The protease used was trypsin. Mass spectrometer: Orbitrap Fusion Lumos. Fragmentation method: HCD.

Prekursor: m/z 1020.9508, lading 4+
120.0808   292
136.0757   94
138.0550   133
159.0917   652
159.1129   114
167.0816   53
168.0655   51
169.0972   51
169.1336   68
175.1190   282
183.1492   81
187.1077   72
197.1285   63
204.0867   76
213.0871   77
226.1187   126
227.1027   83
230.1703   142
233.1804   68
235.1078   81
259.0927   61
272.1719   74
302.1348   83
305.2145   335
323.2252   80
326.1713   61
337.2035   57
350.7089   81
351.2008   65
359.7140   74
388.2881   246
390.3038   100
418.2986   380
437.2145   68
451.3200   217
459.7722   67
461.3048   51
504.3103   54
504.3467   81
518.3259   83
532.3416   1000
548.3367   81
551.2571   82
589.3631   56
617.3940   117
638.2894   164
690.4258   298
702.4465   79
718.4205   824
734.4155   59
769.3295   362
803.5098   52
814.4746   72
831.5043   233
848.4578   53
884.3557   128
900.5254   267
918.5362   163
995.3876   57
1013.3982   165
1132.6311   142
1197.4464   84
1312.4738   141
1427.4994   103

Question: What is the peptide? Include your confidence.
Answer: {"[TMTpro]-LNWLSVDFNNWK[TMTpro]DWEDDS[Phospho]DEDMSNFDR": 0.99}

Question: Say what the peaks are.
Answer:
ion	m/z
immonium F	120.0808
immonium W	159.0917
int. SV-28	159.1129
int. SV-18	169.0972
y1	175.1190
int. SV	187.1077
int. SVD	302.1348
tag ion	305.2145
a1	390.3038
b1	418.2986
y3	437.2145
a2	504.3467
b2	532.3416
int. K[TMTpro]D	548.3367
y4	551.2571
y5	638.2894
a3	690.4258
b3	718.4205
int. WK[TMTpro]D	734.4155
y6	769.3295
a4	803.5098
b4-17	814.4746
b4	831.5043
int. NWK[TMTpro]D	848.4578
y7	884.3557
b5-18	900.5254
b5	918.5362
y8-18	995.3876
y8	1013.3982
b7	1132.6311
y10-98	1197.4464
y11-98	1312.4738
y12-98	1427.4994